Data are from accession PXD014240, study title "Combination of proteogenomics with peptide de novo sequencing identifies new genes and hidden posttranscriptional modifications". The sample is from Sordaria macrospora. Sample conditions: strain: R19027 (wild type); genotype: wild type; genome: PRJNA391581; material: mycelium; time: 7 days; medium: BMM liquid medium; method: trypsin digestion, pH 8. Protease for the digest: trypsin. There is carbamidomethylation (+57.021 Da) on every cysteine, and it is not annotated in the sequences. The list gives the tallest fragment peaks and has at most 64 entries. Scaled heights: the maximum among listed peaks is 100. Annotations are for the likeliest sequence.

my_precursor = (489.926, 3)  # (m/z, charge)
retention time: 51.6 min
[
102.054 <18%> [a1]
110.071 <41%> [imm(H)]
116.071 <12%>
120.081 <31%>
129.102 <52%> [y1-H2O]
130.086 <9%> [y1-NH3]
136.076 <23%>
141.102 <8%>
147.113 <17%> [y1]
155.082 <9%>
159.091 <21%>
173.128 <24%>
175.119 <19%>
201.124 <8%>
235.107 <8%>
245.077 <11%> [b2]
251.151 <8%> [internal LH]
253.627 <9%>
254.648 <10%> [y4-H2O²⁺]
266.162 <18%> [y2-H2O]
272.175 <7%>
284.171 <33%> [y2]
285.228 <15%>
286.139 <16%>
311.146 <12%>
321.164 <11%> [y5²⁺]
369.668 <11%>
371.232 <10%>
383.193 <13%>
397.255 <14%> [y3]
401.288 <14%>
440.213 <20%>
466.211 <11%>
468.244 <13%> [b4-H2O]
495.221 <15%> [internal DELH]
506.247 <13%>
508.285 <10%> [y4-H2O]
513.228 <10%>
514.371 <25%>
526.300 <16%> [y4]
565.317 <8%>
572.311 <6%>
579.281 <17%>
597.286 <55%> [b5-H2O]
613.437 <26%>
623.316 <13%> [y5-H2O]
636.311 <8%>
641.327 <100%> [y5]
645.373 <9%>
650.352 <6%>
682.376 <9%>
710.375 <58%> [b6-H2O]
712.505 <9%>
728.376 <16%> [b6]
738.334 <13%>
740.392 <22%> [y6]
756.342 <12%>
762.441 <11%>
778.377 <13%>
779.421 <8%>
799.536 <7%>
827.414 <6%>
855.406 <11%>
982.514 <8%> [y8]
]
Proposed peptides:
  EDLKELVDELHK: 0.99
Mods: none
Chemical formula: C64H106N16O23
Monoisotopic mass: 1466.7617 Da
Bonds covered: 8 of 11
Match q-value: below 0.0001
Taxon: Sordaria macrospora
Observed mass: 1466.756 Da
Order not fixed by the main ion series: E1-D2, L3-K4, E5-L6
Further peaks fit a co-eluting peptide: RHPDYSVVLLLR, charge 3, m/z 489.95; its peaks: y1 175.119, y3 401.288, b4 506.247, y4 514.371, y5 613.437, y6 712.505, b6 756.342, y7 799.536, b7 855.406